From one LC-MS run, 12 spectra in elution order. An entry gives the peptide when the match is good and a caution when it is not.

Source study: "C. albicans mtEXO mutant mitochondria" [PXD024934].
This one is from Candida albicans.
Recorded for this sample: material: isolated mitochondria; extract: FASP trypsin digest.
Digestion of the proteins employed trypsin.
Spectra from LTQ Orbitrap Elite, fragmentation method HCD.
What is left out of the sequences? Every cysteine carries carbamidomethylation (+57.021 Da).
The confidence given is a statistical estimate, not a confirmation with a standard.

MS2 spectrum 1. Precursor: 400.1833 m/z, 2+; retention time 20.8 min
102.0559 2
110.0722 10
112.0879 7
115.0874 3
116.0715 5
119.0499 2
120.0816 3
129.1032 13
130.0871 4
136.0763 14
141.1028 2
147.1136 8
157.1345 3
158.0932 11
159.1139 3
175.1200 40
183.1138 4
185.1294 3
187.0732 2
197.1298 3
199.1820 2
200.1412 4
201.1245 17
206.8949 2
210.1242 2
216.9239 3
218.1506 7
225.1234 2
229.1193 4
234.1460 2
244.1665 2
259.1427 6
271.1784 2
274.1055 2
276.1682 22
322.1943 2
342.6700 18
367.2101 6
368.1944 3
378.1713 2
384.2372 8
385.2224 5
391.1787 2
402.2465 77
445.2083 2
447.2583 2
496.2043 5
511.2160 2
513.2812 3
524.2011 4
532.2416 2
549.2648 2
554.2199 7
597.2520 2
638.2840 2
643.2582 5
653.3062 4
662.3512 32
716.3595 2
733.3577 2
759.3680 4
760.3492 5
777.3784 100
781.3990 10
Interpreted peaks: y1 +R at 175.1200; y2 +T at 276.1682; y6(2+) at 342.6700; b2 +DL at 229.1193; b5 +SGE[Cation:Na] at 524.2011; y1-NH3 at 158.0932; y2-NH3 at 259.1427; y5-NH3 at 554.2199; a2 at 201.1245; a5 at 496.2043; p-H2O(2+) at 391.1787; immonium R-NH3 at 112.0879
Peptide: DLSGETR with a sodium ion in place of a proton (+21.982 Da) (unlocalised) [very likely]
Source protein: Malate dehydrogenase (MDH1-1, Q5AMP4); Residues: 208-214

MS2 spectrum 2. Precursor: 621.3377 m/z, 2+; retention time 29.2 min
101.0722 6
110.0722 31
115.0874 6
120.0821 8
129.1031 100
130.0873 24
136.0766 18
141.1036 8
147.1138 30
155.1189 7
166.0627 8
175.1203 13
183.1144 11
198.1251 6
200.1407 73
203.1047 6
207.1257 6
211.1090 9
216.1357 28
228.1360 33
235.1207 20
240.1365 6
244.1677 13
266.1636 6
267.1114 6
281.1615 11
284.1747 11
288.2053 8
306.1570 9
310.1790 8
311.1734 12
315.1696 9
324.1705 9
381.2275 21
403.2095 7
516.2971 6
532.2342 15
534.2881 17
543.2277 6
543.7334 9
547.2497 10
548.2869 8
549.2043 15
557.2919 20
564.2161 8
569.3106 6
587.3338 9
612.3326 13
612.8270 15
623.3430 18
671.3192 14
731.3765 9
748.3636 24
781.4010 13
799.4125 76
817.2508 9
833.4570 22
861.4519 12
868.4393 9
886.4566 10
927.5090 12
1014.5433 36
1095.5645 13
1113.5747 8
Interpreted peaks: y1 +K at 147.1138; y2 +H at 284.1747; y3 +P at 381.2275; y7 at 799.4125; y8 +K at 927.5090; y9 +S at 1014.5433; b2 +NL at 228.1360; b3 +S at 315.1696; b7 at 748.3636; b8 +I at 861.4519; b10 +PH at 1095.5645; b10(2+) at 548.2869; y1-H2O at 129.1031; y1-NH3 at 130.0873; y2-H2O at 266.1636; y7-H2O at 781.4010; b2-NH3 at 211.1090; a2 at 200.1407; a8 at 833.4570; p-H2O(2+) at 612.3326; p-NH3(2+) at 612.8270; int(SK-H2O) at 198.1251; int(PH-CO) at 207.1257; int(SK) at 216.1357; int(PH) at 235.1207; immonium H at 110.0722
Peptide: NLSKPGEIPHK, carrying a sodium ion in place of a proton (+21.982 Da) at an undetermined site [very likely]
Source protein: Mitochondrial aspartate-glutamate transporter AGC1 (AGC1, Q5AL11); Residues: 468-478

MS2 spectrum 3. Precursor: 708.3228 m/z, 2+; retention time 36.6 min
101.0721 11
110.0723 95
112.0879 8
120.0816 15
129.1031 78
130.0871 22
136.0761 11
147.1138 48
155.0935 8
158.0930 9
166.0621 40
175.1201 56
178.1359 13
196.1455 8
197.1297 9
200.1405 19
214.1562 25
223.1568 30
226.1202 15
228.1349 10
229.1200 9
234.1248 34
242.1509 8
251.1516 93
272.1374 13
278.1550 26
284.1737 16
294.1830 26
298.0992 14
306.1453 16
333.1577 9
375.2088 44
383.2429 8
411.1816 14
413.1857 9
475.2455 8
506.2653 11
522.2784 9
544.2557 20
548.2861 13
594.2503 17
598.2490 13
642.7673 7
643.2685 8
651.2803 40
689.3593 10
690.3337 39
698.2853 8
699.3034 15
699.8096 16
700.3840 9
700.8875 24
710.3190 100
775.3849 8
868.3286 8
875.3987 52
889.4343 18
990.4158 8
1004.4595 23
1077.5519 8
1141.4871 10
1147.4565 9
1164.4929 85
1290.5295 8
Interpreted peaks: y1 +R at 175.1201; y3 +NW at 475.2455; y6 +NSV at 775.3849; y7 +N at 889.4343; y8 +D at 1004.4595; y9 +C at 1164.4929; y10(2+) +H at 651.2803; b2 +LH at 251.1516; b3 +C at 411.1816; y1-NH3 at 158.0930; y9-NH3 at 1147.4565; y10-NH3(2+) at 642.7673; a2 at 223.1568; p-NH3(2+) at 699.3034; immonium H at 110.0723; immonium R-NH3 at 112.0879; y10-NH3(2+) iso1 at 643.2685; p-NH3(2+) iso1 at 699.8096
Peptide: LHCDNNSVNWR with an M+1 precursor [near certain]
Source protein: 26S proteasome regulatory subunit 6A (RPT5, A0A1D8PMQ4); Residues: 363-373

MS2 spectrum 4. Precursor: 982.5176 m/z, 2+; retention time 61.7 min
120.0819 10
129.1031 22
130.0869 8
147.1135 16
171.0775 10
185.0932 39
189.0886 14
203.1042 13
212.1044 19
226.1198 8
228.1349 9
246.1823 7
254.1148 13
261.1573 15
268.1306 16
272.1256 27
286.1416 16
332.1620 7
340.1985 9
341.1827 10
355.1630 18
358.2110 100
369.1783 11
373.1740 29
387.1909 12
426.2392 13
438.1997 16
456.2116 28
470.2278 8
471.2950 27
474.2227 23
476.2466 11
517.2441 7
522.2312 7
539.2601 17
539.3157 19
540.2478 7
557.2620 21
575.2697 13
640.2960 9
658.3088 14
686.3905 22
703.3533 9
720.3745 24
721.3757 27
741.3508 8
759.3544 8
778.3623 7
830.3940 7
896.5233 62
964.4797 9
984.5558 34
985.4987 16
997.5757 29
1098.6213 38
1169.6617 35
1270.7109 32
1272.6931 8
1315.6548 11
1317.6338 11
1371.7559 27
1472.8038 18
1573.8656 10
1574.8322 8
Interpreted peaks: y1 +K at 147.1135; y2 +V at 246.1823; y16 at 1574.8322; b5 at 517.2441; b7 +SV at 703.3533; y1-H2O at 129.1031; y1-NH3 at 130.0869
Peptide: MKEGASVLSISSENQVGVK with an M+1 precursor [likely]

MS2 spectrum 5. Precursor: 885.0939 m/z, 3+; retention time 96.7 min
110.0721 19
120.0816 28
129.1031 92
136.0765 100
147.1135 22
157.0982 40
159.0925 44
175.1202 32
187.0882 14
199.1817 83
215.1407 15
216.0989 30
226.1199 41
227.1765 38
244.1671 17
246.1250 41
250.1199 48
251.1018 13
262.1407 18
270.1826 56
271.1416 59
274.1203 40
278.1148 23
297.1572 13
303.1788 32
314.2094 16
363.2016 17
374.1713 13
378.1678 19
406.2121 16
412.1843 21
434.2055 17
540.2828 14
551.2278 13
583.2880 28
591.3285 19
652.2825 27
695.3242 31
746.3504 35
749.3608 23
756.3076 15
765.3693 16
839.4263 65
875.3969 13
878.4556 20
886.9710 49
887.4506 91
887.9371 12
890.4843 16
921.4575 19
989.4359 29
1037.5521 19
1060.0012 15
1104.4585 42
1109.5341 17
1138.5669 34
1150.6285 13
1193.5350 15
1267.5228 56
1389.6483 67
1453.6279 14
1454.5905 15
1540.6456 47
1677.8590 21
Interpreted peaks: y1 +K at 147.1135; y2 +D at 262.1407; y5 +SSD at 551.2278; y6 +T at 652.2825; y7 +I at 765.3693; y8 +L at 878.4556; y10 +PY at 1138.5669; y15(2+) at 839.4263; y18(2+) +DYY at 1060.0012; y19(2+) +V at 1109.5341; b2 +GV at 157.0982; b3 +N at 271.1416; b4 +Y at 434.2055; a2 at 129.1031; a4 at 406.2121; int(PQA) at 297.1572; int(YVD) at 378.1678; int(PQAD) at 412.1843; int(PQADK) at 540.2828; immonium Y at 136.0765
Peptide: GVNYVDYYPQADKPYLITSSDDK with an M+2 precursor [near certain]
Source protein: Coatomer subunit beta' (SEC27, A0A1D8PPV5); Residues: 186-208

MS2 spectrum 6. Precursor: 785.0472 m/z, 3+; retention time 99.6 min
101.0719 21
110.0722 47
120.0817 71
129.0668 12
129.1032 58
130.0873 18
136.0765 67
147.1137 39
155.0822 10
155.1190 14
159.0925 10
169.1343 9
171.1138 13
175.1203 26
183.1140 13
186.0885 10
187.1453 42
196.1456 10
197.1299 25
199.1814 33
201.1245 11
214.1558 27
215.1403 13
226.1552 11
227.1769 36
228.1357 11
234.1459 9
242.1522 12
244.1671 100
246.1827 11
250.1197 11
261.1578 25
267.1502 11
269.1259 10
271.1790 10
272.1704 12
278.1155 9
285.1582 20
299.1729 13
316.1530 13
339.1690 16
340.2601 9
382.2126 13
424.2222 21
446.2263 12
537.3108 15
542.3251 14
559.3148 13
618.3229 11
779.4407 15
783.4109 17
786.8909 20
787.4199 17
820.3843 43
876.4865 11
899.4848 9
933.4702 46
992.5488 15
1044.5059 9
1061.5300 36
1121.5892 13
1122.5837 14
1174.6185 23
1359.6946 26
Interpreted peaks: no ion series assigned
Peptide: unknown

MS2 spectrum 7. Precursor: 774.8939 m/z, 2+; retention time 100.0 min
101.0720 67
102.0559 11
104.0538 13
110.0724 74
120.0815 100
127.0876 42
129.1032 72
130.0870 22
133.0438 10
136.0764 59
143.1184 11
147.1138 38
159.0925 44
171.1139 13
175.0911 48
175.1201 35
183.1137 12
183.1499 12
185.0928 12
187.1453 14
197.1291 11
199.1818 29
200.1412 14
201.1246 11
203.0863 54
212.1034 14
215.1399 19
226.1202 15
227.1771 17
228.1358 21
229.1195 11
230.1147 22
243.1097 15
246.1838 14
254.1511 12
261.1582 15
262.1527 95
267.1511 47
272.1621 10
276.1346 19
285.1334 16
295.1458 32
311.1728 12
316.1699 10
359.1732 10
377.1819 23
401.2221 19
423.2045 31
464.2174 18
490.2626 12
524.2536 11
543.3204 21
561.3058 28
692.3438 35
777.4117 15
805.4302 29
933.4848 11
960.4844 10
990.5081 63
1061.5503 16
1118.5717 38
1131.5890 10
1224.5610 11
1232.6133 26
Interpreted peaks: y1 +R at 175.1201; y2 +S at 262.1527; y3 +D at 377.1819; y4 +L at 490.2626; y5 +A at 561.3058; y6 +M at 692.3438; y7 +L at 805.4302; y8 +Q at 933.4848; y9 +G at 990.5081; y10 +A at 1061.5503; y11 +G at 1118.5717; y12 +N at 1232.6133; b2 +AM at 203.0863; b3 +L at 316.1699; y3-H2O at 359.1732; a2 at 175.0911; int(NGA) at 243.1097; immonium Q at 101.0720; immonium M at 104.0538
Peptide: AMLNGAGQLMALDSR with an M+1 precursor [near certain]
Source protein: Lysophospholipase (PLB4.5, A0A1D8PGF0); Residues: 116-130

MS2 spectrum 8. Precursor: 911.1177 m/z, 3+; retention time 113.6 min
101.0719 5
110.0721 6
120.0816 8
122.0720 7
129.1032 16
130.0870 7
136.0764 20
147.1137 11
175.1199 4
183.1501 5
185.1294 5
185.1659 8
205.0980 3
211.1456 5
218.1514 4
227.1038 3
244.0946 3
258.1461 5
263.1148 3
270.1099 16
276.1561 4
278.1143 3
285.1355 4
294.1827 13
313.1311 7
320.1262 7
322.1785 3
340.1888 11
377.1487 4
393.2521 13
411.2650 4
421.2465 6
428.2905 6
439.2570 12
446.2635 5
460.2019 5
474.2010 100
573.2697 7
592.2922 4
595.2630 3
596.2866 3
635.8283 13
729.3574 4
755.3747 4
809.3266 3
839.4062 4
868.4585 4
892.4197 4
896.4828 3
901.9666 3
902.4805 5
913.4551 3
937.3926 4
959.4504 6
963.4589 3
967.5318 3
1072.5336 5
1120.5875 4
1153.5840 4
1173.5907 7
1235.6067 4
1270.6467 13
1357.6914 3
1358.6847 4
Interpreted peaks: y1 +K at 147.1137; y2 +E at 276.1561; y6 at 592.2922; y7 +H at 729.3574; y9 +TE at 959.4504; y10 +L at 1072.5336; y11 +Y at 1235.6067; b7 at 755.3747; b8 +I at 868.4585; b9 +V at 967.5318; b11 +AD at 1153.5840; y1-H2O at 129.1032; y1-NH3 at 130.0870; y2-H2O at 258.1461; immonium Q at 101.0719; immonium H at 110.0721; immonium Y at 136.0764
Peptide: KSPEGQQIVADVDQYLTEHSSAAEK with an M+1 precursor [very likely]

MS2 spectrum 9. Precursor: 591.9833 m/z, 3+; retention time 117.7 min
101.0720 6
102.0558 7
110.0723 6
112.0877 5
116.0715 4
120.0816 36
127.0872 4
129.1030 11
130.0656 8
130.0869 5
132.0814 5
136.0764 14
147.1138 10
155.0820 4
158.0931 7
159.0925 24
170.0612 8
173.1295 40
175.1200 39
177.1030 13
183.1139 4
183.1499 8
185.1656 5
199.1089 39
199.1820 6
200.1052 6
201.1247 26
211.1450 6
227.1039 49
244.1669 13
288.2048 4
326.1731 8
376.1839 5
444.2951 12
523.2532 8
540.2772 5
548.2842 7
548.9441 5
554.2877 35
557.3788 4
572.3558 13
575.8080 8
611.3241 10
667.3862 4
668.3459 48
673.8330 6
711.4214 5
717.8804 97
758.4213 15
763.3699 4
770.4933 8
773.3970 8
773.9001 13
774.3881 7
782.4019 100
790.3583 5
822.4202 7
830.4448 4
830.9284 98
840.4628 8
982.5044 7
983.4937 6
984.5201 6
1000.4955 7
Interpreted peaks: y1 +R at 175.1200; y2 +I at 288.2048; y4 +GV at 444.2951; y5 +Q at 572.3558; y10(2+) at 575.8080; y11(2+) +A at 611.3241; y12(2+) +N at 668.3459; y13(2+) +V at 717.8804; y14(2+) +E at 782.4019; y15(2+) +P at 830.9284; y15(3+) at 554.2877; b2 +IP at 211.1450; y1-NH3 at 158.0931; y7-NH3 at 763.3699; y14-H2O(2+) at 773.3970; y15-NH3(2+) at 822.4202; a2 at 183.1499; int(PE-CO) at 199.1089; int(PE) at 227.1039; int(PEV) at 326.1731; immonium Q at 101.0720; immonium E at 102.0558; immonium R-NH3 at 112.0877; immonium W at 159.0925; y14-H2O(2+) iso1 at 773.9001
Peptide: IPEVNAAWLGEQGVIR with a sodium ion in place of a proton (+21.982 Da); the site is not settled [very likely]
Source protein: Acetyltransferase component of pyruvate dehydrogenase complex (LAT1, Q5AGX8); Residues: 317-332

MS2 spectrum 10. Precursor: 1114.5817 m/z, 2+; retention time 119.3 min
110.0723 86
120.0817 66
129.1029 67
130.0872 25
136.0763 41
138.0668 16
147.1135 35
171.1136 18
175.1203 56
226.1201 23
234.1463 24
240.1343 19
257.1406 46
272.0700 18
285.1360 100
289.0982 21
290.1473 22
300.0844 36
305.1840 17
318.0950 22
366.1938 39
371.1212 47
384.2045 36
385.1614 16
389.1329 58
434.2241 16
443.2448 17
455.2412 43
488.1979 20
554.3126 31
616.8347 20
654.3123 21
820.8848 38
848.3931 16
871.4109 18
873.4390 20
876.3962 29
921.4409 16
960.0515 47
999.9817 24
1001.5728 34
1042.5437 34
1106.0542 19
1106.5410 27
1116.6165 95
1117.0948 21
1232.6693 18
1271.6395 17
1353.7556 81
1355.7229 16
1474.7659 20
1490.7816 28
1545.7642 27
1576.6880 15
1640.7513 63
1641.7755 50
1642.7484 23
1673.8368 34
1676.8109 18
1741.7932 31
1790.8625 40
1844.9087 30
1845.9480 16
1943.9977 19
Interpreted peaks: y1 +R at 175.1203; y8 at 1001.5728; y12 at 1474.7659; y13 +A at 1545.7642; y14 +Q at 1673.8368; b2 +HF at 285.1360; b3 +V at 384.2045; b4 +A at 455.2412; b5 +V at 554.3126; b3-H2O at 366.1938; a2 at 257.1406; immonium H at 110.0723; immonium F at 120.0817
Peptide: HFVAVQANETEPFINEIIR with an M+1 precursor [very likely]
Source protein: Exportin (CRM1, A0A1D8PRR9); Residues: 603-621

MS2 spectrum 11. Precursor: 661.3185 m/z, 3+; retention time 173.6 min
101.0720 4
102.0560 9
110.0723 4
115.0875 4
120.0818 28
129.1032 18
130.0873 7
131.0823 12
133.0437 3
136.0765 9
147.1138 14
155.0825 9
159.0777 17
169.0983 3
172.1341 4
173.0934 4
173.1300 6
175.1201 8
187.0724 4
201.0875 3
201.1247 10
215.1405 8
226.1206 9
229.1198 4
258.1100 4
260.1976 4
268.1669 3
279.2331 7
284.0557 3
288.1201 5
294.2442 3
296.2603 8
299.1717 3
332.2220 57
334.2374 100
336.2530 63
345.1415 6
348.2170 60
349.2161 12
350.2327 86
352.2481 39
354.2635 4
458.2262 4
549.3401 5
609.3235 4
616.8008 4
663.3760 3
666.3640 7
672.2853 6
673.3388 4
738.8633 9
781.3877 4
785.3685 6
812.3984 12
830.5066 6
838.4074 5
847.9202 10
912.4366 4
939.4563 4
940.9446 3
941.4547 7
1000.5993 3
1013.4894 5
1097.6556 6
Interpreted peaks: no ion series assigned
Peptide: no peptide assigned

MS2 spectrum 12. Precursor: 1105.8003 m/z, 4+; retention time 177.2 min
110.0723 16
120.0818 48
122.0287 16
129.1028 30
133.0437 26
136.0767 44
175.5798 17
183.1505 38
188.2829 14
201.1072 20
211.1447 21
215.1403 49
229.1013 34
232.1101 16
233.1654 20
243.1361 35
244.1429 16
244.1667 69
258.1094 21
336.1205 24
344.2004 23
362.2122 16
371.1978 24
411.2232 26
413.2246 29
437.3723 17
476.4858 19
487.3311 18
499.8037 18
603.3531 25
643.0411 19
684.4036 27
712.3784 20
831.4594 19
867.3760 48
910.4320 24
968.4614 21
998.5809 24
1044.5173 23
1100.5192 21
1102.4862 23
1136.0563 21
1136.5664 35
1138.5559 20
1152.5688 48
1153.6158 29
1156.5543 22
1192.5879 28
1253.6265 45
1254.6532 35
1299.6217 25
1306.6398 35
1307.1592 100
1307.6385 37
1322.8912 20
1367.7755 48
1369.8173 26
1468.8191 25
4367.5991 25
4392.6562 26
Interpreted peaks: y4 at 487.3311; y4(2+) at 244.1667; y9 at 998.5809; y9(2+) at 499.8037; y20(2+) at 1136.0563; y21(2+) +I at 1192.5879; y23(2+) +PM at 1306.6398; b3 +LFT at 362.2122; b5 +LQ at 603.3531; b7 +EV at 831.4594; y1-H2O at 129.1028; b3-H2O at 344.2004; a2 at 233.1654; p-H2O(4+) at 1100.5192; int(APMI) at 413.2246; immonium H at 110.0723; immonium F at 120.0818; immonium C(cam) at 133.0437; immonium Y at 136.0767; y20(2+) iso1 at 1136.5664
Peptide: LFTLQEVECLGACVNAPMIAINDDYHEDLSPEATINLLK with an M+3 precursor [toss-up]